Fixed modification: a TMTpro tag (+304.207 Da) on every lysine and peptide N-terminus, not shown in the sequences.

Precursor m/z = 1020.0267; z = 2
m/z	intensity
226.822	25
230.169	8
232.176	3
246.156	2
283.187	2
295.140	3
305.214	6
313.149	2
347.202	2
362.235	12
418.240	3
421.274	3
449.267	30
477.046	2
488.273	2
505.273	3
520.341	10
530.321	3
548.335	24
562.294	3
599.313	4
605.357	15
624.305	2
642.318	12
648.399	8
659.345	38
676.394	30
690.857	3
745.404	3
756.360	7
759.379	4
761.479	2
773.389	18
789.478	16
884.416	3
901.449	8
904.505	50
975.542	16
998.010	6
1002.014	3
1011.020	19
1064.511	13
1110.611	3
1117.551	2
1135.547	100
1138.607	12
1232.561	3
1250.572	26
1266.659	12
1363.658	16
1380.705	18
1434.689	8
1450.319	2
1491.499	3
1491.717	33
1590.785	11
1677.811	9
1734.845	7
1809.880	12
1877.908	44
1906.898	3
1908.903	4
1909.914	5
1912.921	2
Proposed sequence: GSVGAIDAYQNPGSATAR
Est. probability: 0.99
Theoretical neutral mass: 2038.0404 Da
Precursor mass error: -0.8 ppm
Share of listed intensity explained: 80%
Backbone bonds with an ion: 16 of 17
Protein: Fimbrial assembly protein (pilQ, Q6MPI6)
Organism: Bdellovibrio bacteriovorus
Assigned peaks:
y2 246.16
tag ion 305.21
int(PGSA) 313.15
y3 347.20
b1 362.24
y4 418.24
a2 421.27
b2 449.27
y5 505.27
a3 520.34
b3-18 530.32
b3 548.34
y6 562.29
b4 605.36
y7-17 642.32
a5 648.40
y7 659.35
b5 676.39
y8-17 756.36
a6 761.48
y8 773.39
b6 789.48
y9-17 884.42
y9 901.45
b7 904.51
b8 975.54
p-18(2+) 1011.02
y10 1064.51
a9 1110.61
y11 1135.55
b9 1138.61
y12-18 1232.56
y12 1250.57
b10 1266.66
y13 1363.66
b11 1380.71
y14 1434.69
y15 1491.72
y16 1590.79
y17 1677.81

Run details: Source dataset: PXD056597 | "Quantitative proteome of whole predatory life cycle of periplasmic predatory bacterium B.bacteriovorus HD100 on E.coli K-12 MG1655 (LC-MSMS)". Source organism: Bdellovibrio bacteriovorus HD100. The peptides result from digestion with trypsin. The experiment used Orbitrap Fusion Lumos as its mass spectrometer.